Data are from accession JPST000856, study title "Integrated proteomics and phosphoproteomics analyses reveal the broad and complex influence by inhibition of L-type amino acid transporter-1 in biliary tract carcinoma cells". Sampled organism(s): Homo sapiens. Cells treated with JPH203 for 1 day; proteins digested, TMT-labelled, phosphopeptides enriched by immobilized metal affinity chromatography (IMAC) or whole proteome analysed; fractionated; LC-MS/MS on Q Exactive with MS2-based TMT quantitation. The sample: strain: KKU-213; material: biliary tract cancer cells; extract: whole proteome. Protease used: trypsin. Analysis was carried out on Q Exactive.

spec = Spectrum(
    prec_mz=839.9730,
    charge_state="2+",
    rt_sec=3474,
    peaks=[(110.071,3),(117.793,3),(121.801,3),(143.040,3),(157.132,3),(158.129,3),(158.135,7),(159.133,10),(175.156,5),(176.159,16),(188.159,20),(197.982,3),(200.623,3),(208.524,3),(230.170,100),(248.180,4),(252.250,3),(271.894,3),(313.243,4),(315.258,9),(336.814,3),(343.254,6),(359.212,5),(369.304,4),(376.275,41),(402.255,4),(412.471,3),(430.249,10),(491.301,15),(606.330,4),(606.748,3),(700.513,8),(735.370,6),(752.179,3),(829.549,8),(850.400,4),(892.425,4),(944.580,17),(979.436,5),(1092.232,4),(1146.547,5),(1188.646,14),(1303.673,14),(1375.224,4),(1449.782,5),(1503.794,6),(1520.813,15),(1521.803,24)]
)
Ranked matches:
1. [+229.1629]-IK[+229.1629]EDEDDK[+229.1629], probability 0.99
Calculated mass: 1677.9394 Da
Mass error: -4.7 ppm
Explained intensity: 55%
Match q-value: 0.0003
Neutral mass: 1677.931 Da
Peak assignments:
376.275  y1
491.301  y2
606.330  y3
735.370  y4
850.400  y5
979.436  y6
343.254  b1
700.513  b2
829.549  b3
944.580  b4
1188.646  b6
1303.673  b7
315.258  a1
230.170  cleaved tag